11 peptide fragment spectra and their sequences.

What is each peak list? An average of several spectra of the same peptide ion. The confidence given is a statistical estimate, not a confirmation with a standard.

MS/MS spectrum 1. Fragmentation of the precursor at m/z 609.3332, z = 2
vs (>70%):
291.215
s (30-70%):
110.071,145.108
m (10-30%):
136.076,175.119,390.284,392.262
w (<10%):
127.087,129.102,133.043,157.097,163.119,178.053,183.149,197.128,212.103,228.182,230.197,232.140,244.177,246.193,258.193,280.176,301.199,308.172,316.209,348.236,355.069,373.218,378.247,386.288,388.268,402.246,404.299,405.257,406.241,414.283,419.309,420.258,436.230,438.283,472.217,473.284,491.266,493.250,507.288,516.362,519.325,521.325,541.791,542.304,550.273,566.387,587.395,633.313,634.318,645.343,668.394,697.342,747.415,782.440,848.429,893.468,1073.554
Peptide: [iTRAQ4plex]-YQNFMVK[iTRAQ4plex]
Probability correct: 99%
Other contenders: none close
Mods: an iTRAQ 4-plex tag on the N-terminus and an iTRAQ 4-plex tag on K7 | Stretches of unproven order: none
Explained peaks:
291.215 y1
145.108 intact tag
136.076 imm. Y
390.284 y2
308.172 b1
521.325 y3
697.342 b4
550.273 b3
668.394 y4
280.176 a1
436.230 b2
782.440 y5
893.468 y6-NH3

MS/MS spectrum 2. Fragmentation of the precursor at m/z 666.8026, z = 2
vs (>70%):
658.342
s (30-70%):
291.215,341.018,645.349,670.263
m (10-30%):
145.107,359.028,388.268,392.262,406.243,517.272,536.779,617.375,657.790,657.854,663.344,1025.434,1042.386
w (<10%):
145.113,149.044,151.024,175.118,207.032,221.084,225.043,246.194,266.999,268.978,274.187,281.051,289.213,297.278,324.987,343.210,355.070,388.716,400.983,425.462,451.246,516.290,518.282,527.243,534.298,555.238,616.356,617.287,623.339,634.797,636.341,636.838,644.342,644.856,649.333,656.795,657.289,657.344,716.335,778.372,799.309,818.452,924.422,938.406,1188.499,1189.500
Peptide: [iTRAQ4plex]-YSC[Carbamidomethyl]DEQDK[iTRAQ4plex]
Probability correct: 99%
Other contenders: none close
Mods: an iTRAQ 4-plex tag on the N-terminus, carbamidomethylation on C3 and an iTRAQ 4-plex tag on K8 | Stretches of unproven order: none
Explained peaks:
291.215 y1
670.263 b4
663.344 y4
1025.434 y7
657.790 precursor-H2O^2+
517.272 y3-NH3
406.243 y2
1042.386 b7
145.107 intact tag
799.309 b5
534.298 y3
778.372 y5
938.406 y6
555.238 b3
274.187 y1-NH3
516.290 y3-H2O
527.243 a3
518.282 y3-NH3 13C

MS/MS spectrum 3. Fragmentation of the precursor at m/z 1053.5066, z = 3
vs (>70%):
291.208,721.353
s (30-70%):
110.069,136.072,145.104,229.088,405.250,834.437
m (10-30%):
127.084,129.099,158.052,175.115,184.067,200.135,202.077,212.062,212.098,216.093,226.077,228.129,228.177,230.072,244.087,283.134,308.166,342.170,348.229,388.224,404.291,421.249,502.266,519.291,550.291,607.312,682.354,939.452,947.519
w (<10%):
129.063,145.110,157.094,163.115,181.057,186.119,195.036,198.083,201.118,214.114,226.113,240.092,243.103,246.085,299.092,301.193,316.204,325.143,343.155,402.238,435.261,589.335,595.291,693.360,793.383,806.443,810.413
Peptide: [iTRAQ4plex]-YIEGNIINNMENNSQQNVEQYNNK[iTRAQ4plex]
Probability correct: 99%
Other contenders: none close
Mods: an iTRAQ 4-plex tag on the N-terminus and an iTRAQ 4-plex tag on K24 | Stretches of unproven order: N8-V18
Explained peaks:
291.208 y1
721.353 b5
136.072 imm. Y
145.104 intact tag
834.437 b6
405.250 y2
519.291 y3
308.166 b1
550.291 b3
682.354 y4
939.452 y6
421.249 b2
502.266 y3-NH3
607.312 b4
388.224 y2-NH3
947.519 b7
342.170 internal-INN
693.360 a5
793.383 y5-NH3
810.413 y5
325.143 internal-NVE-H2O
343.155 internal-NVE
806.443 a6

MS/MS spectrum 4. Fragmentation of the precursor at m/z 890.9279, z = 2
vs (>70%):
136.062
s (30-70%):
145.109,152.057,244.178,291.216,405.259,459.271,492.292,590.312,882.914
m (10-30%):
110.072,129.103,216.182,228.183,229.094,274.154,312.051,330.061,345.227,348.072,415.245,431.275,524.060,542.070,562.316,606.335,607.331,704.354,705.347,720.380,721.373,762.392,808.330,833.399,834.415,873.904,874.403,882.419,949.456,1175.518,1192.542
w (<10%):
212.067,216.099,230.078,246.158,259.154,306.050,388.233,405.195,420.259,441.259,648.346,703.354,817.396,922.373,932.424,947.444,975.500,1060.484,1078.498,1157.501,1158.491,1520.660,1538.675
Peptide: [iTRAQ4plex]-VTNMNENNNNSNK[iTRAQ4plex]
Probability correct: 99%
Other contenders: none close
Mods: an iTRAQ 4-plex tag on the N-terminus and an iTRAQ 4-plex tag on K13 | Stretches of unproven order: none
Explained peaks:
145.109 intact tag
291.216 y1
459.271 b3
492.292 y3
882.914 precursor-NH3^2+ 13C
405.259 y2
590.312 b4
244.178 b1
216.182 a1
882.419 precursor-NH3^2+
720.380 y5
606.335 y4
704.354 b5
834.415 y6
833.399 b6
562.316 a4
229.094 internal-NN
607.331 y4 13C
345.227 b2
431.275 a3
1175.518 b9
721.373 y5 13C
705.347 b5 13C
817.396 y6-NH3
1060.484 y8-NH3
1520.660 y12-NH3
441.259 b3-H2O
703.354 y5-NH3
947.444 b7
1158.491 b9-NH3
388.233 y2-NH3
216.099 internal-TN

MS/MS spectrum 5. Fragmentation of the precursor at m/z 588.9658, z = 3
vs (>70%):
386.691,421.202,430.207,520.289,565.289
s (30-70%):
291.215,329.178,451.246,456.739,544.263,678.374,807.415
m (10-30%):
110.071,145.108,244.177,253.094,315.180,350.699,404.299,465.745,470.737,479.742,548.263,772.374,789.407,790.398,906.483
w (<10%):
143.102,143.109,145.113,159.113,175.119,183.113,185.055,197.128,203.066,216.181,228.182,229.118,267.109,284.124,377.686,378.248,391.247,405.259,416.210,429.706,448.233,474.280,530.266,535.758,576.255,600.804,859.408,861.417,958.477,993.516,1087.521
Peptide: [iTRAQ4plex]-VFEHDSVELNC[Carbamidomethyl]K[iTRAQ4plex]
Probability correct: 99%
Other contenders: none close
Mods: an iTRAQ 4-plex tag on the N-terminus, carbamidomethylation on C11 and an iTRAQ 4-plex tag on K12 | Stretches of unproven order: none
Explained peaks:
565.289 y3
430.207 b6^2+
520.289 b3
386.691 b5^2+
421.202 b6-H2O^2+
678.374 y4
451.246 y2
329.178 b4^2+
544.263 b8^2+
291.215 y1
807.415 y5
145.108 intact tag
548.263 y3-NH3
772.374 b5
470.737 b7-H2O^2+
789.407 y5-H2O
110.071 imm. H
244.177 b1
253.094 internal-HD
479.742 b7^2+
906.483 y6
790.398 y5-H2O 13C
203.066 internal-DS
859.408 b6
993.516 y7
377.686 b5-H2O^2+
600.804 b9^2+
391.247 b2
216.181 a1
229.118 internal-VE
267.109 internal-EH
958.477 b7
1087.521 b8
185.055 internal-DS-H2O

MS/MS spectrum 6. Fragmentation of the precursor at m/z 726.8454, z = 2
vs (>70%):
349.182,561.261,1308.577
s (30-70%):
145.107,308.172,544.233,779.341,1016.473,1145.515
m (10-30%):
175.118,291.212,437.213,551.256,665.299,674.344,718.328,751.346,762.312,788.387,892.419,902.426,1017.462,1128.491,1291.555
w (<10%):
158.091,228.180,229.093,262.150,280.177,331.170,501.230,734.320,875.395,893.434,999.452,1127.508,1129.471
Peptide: [iTRAQ4plex]-YENNNIPDSSR
Probability correct: 99%
Other contenders: none close
Mods: an iTRAQ 4-plex tag on the N-terminus | Stretches of unproven order: P7-D8
Explained peaks:
349.182 y3
561.261 y5
779.341 b5
145.107 intact tag
1145.515 y10
1016.473 y9
308.172 b1
544.233 y5-NH3
175.118 y1
718.328 precursor-NH3^2+
892.419 b6
665.299 b4
674.344 y6
788.387 y7
551.256 b3
902.426 y8
762.312 b5-NH3
1128.491 y10-NH3
437.213 b2
1017.462 y9 13C
751.346 a5
999.452 y9-NH3
280.177 a1
262.150 y2
1127.508 y10-H2O
331.170 y3-H2O
229.093 internal-NN
893.434 b6 13C
875.395 b6-NH3
158.091 y1-NH3

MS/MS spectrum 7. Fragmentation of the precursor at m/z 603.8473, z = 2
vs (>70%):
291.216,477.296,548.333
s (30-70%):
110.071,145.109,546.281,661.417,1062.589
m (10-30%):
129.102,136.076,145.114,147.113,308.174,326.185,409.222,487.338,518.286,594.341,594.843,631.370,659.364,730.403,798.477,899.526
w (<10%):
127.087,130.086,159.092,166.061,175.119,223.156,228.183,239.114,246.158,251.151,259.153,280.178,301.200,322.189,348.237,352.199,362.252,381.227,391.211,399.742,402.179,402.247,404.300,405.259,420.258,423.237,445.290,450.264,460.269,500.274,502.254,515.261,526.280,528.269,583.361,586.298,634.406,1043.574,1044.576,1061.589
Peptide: [iTRAQ4plex]-YTHLAWK[iTRAQ4plex]
Probability correct: 99%
Other contenders: none close
Mods: an iTRAQ 4-plex tag on the N-terminus and an iTRAQ 4-plex tag on K7 | Stretches of unproven order: none
Explained peaks:
548.333 y3
291.216 y1
477.296 y2
661.417 y4
145.109 intact tag
546.281 b3
110.071 imm. H
594.843 precursor-H2O^2+
899.526 y6
798.477 y5
518.286 a3
308.174 b1
659.364 b4
730.403 b5
136.076 imm. Y
409.222 b2
631.370 a4
239.114 internal-TH
280.178 a1
251.151 internal-HL
528.269 b3-H2O
352.199 internal-THL
399.742 y5^2+
423.237 internal-THLA
322.189 internal-HLA
391.211 b2-H2O
223.156 internal-HL-CO
460.269 y2-NH3
159.092 imm. W
381.227 a2
450.264 y6^2+

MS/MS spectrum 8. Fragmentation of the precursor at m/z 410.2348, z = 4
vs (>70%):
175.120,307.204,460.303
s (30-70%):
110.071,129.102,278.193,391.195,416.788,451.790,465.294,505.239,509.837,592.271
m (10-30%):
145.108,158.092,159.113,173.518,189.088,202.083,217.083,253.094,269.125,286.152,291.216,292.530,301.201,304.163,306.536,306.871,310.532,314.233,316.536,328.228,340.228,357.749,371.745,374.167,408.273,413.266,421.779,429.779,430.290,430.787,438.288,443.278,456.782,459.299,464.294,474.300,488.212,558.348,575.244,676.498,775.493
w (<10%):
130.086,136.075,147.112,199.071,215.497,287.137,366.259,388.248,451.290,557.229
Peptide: [iTRAQ4plex]-VRK[iTRAQ4plex]STSVSNSER
Probability correct: 99%
Other contenders: none close
Mods: an iTRAQ 4-plex tag on the N-terminus and an iTRAQ 4-plex tag on K3 | Stretches of unproven order: V1-T5
Explained peaks:
175.120 y1
391.195 y3
592.271 y5
465.294 b6-H2O^2+
505.239 y4
488.212 y4-NH3
575.244 y5-NH3
474.300 b6^2+
158.092 y1-NH3
421.779 b5-H2O^2+
304.163 y2
286.152 y2-H2O
316.536 b6^3+
558.348 b8-H2O^2+
430.787 b5^2+
371.745 b4-NH3^2+
145.108 intact tag
374.167 y3-NH3
328.228 b3-NH3^2+
287.137 y2-NH3

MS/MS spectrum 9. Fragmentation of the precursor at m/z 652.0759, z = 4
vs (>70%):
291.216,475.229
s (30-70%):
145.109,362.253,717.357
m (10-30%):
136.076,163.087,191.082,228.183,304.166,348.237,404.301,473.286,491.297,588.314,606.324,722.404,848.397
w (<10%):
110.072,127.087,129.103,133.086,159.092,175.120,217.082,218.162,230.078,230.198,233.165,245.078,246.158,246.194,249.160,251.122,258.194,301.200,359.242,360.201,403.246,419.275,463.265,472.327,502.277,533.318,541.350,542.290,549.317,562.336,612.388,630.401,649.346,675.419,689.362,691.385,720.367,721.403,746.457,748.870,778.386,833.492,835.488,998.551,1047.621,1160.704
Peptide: [iTRAQ4plex]-TNDLEMFNDK[iTRAQ4plex]FELNDEAK[iTRAQ4plex]
Probability correct: 99%
Other contenders: none close
Mods: an iTRAQ 4-plex tag on the N-terminus, an iTRAQ 4-plex tag on K10 and an iTRAQ 4-plex tag on K18 | Stretches of unproven order: F7-D9, F11-L13
Explained peaks:
291.216 y1
475.229 b3
362.253 y2
717.357 b5
145.109 intact tag
588.314 b4
491.297 y3
473.286 y3-H2O
606.324 y4
848.397 b6
720.367 y5
360.201 b2
230.078 internal-ND
502.277 internal-NDK[iTRAQ4plex]
246.158 b1
691.385 y9^2+
649.346 internal-FNDK[iTRAQ4plex]
218.162 a1
748.870 b10^2+
549.317 internal-K[iTRAQ4plex]FE
689.362 a5
217.082 internal-DE-CO
245.078 internal-DE

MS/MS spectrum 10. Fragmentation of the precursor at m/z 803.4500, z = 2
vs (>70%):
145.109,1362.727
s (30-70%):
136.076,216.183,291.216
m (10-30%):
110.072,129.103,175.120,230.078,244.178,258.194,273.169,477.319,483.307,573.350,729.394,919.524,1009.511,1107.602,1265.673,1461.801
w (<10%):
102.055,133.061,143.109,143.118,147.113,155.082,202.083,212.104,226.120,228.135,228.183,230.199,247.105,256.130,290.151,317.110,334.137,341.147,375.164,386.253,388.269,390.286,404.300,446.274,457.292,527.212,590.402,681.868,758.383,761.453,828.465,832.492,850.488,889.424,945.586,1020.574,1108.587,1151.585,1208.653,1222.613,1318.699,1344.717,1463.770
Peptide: [iTRAQ4plex]-VPGTSTSATLTGLTR
Probability correct: 99%
Other contenders: none close
Mods: an iTRAQ 4-plex tag on the N-terminus | Stretches of unproven order: T9-T11, G12-T14
Explained peaks:
1362.727 y14
145.109 intact tag
216.183 a1
244.178 b1
175.120 y1
1107.602 y11
919.524 y9
1265.673 y13
761.453 y7
1020.574 y10
832.492 y8
1344.717 y14-H2O
446.274 y4
256.130 internal-PGT
1208.653 y12
681.868 y14^2+

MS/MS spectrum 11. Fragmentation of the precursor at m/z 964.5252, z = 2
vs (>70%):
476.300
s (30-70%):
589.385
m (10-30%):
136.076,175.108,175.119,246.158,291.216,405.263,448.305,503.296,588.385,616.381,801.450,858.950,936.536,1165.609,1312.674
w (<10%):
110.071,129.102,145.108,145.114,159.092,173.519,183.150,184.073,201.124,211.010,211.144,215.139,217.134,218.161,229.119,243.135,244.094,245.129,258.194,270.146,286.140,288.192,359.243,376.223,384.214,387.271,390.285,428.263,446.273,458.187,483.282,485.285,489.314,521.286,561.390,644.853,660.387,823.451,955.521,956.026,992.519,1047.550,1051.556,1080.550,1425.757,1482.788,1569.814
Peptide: [iTRAQ4plex]-TISGLFNDLYC[Carbamidomethyl]IIVR
Probability correct: 99%
Other contenders: none close
Mods: an iTRAQ 4-plex tag on the N-terminus and carbamidomethylation on C11 | Stretches of unproven order: C11-I12, I13-V14
Explained peaks:
503.296 b4
246.158 b1
936.536 y7
175.119 y1
1312.674 y10
616.381 b5
136.076 imm. Y
1165.609 y9
588.385 a5
428.263 b3-H2O
145.108 intact tag
359.243 b2
218.161 a1
446.273 b3
1482.788 y12
956.026 precursor-H2O^2+ 13C
1569.814 y13
485.285 b4-H2O
992.519 b8
1051.556 y8
660.387 y5
955.521 precursor-H2O^2+
1425.757 y11
823.451 y6
387.271 y3

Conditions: This sample is of Plasmodium falciparum origin. MS2 fragmentation method: HCD.